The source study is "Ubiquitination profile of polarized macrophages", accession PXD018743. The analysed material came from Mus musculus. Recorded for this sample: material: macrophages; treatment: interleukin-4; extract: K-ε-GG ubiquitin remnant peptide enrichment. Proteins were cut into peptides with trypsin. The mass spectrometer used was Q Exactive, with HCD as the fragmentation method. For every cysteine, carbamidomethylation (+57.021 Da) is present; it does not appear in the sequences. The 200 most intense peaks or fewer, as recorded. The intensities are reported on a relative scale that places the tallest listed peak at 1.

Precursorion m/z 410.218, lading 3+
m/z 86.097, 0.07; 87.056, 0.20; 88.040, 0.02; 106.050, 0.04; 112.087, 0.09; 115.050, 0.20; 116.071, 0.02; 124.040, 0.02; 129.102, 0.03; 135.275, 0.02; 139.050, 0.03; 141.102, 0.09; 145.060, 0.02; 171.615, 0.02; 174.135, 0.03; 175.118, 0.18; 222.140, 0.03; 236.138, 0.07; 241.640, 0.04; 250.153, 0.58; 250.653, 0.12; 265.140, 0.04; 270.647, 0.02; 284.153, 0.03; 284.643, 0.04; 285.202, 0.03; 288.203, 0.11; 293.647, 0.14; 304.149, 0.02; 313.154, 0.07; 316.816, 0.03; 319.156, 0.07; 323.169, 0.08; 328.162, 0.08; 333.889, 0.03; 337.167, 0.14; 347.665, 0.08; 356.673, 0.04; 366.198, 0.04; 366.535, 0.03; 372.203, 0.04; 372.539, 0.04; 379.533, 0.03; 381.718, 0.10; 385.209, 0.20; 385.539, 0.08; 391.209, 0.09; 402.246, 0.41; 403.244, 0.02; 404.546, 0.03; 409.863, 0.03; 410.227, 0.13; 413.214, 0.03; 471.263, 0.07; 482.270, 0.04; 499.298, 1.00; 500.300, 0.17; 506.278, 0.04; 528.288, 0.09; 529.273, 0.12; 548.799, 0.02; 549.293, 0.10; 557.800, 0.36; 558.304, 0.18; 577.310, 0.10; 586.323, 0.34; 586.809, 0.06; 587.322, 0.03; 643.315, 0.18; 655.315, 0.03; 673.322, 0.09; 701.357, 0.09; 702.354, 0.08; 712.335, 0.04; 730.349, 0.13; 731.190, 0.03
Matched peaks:
  86.097 immonium L/I
  87.056 immonium N
  88.040 immonium D
  112.087 immonium R-NH3
  175.118 y1
  241.640 y4-NH3++
  250.153 y4++
  250.653 y4++ M+1
  288.203 y2
  313.154 b4-H2O++
  356.673 b5-H2O++
  402.246 y3
  404.546 parent-NH3+++
  482.270 y4-NH3
  499.298 y4
  500.300 y4 M+1
  528.288 b3
  643.315 b4
  701.357 y6
  702.354 a5
  712.335 b5-H2O
  730.349 b5
What it could be:
1. RK(gg)EDSPNLR	almost certain, 99%
Monoisotopic mass: 1227.6320 Da
Explained intensity: 49%
Cleavages seen: 6 of 8
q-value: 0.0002
Protein: Glutathione S-transferase omega-1 (Gsto1, O09131)
Protein positions: 135-143
Species: Mus musculus
Measured neutral mass: 1227.632 Da